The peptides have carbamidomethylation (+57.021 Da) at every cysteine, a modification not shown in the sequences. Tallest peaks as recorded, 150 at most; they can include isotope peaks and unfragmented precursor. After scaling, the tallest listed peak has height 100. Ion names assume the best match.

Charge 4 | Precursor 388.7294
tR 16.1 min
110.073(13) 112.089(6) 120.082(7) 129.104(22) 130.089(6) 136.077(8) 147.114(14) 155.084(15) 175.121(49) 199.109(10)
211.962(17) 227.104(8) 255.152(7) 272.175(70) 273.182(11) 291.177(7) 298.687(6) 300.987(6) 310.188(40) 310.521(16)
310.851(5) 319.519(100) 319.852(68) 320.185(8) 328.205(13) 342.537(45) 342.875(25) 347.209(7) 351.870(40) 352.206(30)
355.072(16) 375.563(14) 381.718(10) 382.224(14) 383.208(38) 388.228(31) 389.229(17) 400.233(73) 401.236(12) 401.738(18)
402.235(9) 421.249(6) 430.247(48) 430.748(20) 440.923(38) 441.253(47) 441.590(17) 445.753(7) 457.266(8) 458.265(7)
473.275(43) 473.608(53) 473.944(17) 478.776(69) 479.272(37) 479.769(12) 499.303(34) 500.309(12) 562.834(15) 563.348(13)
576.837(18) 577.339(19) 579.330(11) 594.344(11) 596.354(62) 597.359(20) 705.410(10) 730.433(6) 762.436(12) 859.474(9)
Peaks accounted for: 112.089 [imm R-NH3]; 155.084 [int. PG]; 175.121 [y1]; 199.109 [a2]; 227.104 [b2]; 255.152 [y2-NH3]; 272.175 [y2]; 298.687 [y5++]; 319.519 [b9+++]; 319.852 [b9+++ 13C]; 320.185 [b9+++ 13C2]; 347.209 [y6++]; 351.870 [b10+++]; 352.206 [b10+++ 13C]; 382.224 [y3-H2O]; 383.208 [b3]; 400.233 [y3]; 401.236 [y3 13C]; 401.738 [b7++]; 421.249 [b8-H2O++]; 430.247 [b8++]; 430.748 [b8++ 13C]; 478.776 [b9++]; 499.303 [y4]; 500.309 [y4 13C]; 576.837 [b11++]; 577.339 [b11++ 13C]; 579.330 [y5-NH3]; 596.354 [y5]; 597.359 [y5 13C]; 705.410 [b6]; 859.474 [b8]
Interpretation: PERPPKPGPPVQPR
Confidence in the match: 99%
Molecular formula: C70H114N22O18
Calculated monoisotopic mass: 1550.8681 Da
Mass error: +13.1 ppm
Bond coverage: 10 of 13
Protein: Matrix metalloproteinase-15 (MMP15, P51511)

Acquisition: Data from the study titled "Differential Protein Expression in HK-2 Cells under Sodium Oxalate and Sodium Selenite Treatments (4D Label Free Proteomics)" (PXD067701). Sample from Homo sapiens. The sample: strain: HK-2; material: cells. Digestion was done with trypsin. MS2 spectra: HCD, acquired on Q Exactive.